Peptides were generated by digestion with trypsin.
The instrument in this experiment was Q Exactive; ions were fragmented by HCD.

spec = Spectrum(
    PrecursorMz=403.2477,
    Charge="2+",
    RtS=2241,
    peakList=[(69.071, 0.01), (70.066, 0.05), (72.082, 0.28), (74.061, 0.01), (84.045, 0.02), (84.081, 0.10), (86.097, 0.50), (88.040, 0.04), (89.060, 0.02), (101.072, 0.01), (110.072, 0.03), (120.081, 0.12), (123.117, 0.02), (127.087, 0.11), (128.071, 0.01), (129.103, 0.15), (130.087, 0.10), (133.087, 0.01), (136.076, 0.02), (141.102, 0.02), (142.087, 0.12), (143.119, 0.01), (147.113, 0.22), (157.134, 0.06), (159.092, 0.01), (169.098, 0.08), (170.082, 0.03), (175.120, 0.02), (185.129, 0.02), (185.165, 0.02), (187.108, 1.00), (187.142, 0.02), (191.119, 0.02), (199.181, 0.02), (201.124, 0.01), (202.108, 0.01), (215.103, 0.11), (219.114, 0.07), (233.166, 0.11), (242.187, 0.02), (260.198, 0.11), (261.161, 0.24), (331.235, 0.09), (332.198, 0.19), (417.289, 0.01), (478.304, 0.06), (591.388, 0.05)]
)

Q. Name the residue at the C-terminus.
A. Lysine, K.

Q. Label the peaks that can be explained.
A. 147.11 [y1+ +K] | 260.20 [y2+ +I] | 331.24 [y3+ +A] | 478.30 [y4+ +F] | 591.39 [y5+ +L] | 215.10 [b2+ +DV] | 129.10 [y1-H2O+] | 130.09 [y1-NH3+] | 242.19 [y2-H2O+] | 88.04 [a1+] | 187.11 [a2+] | 157.13 [int(AI-CO)] | 185.13 [int(AI)] | 191.12 [int(FA-CO)] | 219.11 [int(FA)] | 233.17 [int(LF-CO)] | 261.16 [int(LF)] | 332.20 [int(LFA)] | 72.08 [imm. V] | 84.08 [imm. K-NH3] | 86.10 [imm. L/I] | 120.08 [imm. F]

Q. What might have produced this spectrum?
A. DVLFAIK 99%

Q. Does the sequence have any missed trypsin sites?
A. No site was missed.

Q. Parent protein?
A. Cochlin (COCH, P84552, Cavia porcellus), residues 227 to 233 (not unique: other genes encoding it, 1).

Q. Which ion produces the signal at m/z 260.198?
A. You are looking at y2+ at m/z 260.198, which corresponds to the last 2 residues (IK), charge 1+.